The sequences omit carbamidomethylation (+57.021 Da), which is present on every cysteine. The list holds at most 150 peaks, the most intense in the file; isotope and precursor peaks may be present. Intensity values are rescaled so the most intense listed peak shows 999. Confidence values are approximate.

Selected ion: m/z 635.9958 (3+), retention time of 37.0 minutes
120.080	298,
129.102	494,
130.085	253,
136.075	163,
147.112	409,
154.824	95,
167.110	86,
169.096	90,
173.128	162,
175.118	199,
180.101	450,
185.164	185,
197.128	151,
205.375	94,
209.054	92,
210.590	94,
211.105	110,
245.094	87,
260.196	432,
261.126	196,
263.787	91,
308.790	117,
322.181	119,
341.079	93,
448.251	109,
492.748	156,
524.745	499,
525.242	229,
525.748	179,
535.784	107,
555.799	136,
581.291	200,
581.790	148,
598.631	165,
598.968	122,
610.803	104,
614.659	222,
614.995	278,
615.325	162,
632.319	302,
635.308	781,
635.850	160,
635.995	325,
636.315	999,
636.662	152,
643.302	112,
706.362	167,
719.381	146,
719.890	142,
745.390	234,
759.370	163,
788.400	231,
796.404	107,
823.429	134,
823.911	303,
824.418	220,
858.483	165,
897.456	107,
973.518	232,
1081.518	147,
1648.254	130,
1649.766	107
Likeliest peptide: LM(ox)AHLVDHDLINEELK
Confidence: firm, 99%
Next best: none close
Modified residues: oxidation on M2
Formula: C83H136N22O27S
Cleavages seen: 10 of 15
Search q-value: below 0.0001
From protein: 26S proteasome non-ATPase regulatory subunit 5 (CELE_F35G12.12, Q20058)
Residues: 141-156
Neutral mass: 1904.966 Da
Explained peaks: y1-H2O = 129.102, y1-NH3 = 130.085, y1 = 147.112, b2-CH4SO = 197.128, y2 = 260.196, b2 = 261.126, b9²⁺ = 524.745, b9²⁺+i = 525.242, y9²⁺ = 555.799, b10²⁺ = 581.291, b10²⁺+i = 581.790, prec-CH4SO³⁺ = 614.659, prec-CH4SO³⁺+i = 614.995, prec-CH4SO³⁺+2i = 615.325, y5 = 632.319, prec³⁺ = 635.995, y12²⁺ = 719.381, y12²⁺+i = 719.890, b13²⁺ = 759.370, b7 = 796.404, y14²⁺ = 823.429, y7 = 858.483, y8 = 973.518

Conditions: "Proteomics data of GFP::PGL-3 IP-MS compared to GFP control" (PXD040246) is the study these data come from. Sample source (organism): Caenorhabditis elegans. Sample conditions: material: embryos; treatment: heat stress (26 °C); extract: GFP-Trap immunoprecipitation. Digestion enzyme: trypsin. Setup: Orbitrap Exploris 480, HCD.